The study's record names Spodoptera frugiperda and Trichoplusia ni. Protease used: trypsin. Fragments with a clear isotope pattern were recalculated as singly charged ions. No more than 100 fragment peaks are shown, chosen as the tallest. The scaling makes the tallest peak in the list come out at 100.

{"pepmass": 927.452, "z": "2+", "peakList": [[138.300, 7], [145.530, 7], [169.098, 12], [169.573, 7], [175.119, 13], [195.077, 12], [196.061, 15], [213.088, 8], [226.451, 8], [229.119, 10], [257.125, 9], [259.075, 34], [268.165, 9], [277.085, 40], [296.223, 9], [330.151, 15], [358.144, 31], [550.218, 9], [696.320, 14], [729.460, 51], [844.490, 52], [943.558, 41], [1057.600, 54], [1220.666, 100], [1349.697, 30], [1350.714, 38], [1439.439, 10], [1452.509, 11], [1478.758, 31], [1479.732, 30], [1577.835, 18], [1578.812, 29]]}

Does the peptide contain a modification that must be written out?
Yes, specifically oxidation on M2.

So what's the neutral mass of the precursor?
By the relation M = (m/z − 1.00728) × 2, M is 1852.889 Da.

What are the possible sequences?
{"EM[Oxidation]VEEYNVDTQVLLR": 0.99}

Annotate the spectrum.
175.119: y1+ | 729.460: y6+ | 844.490: y7+ | 943.558: y8+ | 1057.600: y9+ | 1220.666: y10+ | 1349.697: y11+ | 1478.758: y12+ | 1577.835: y13+ | 277.085: b2+ | 213.088: b2-CH4SO+ | 259.075: b2-H2O+ | 358.144: b3-H2O+ | 229.119: int VE

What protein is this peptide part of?
Protein DPCD (LOC126912905, A0A9R0ECV0, Spodoptera frugiperda), residues 68 to 82 (shared; other genes: 2).

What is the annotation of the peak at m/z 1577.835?
Ion: y13+. m/z: 1577.835. Corresponds to the last 13 residues (VEEYNVDTQVLLR), charge 1+.

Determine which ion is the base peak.
The annotation at m/z 1220.666 is y10+, which stands for the last 10 residues (YNVDTQVLLR), charge 1+.

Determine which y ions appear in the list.
y1, y6, y7, y8, y9, y10, y11, y12 and y13.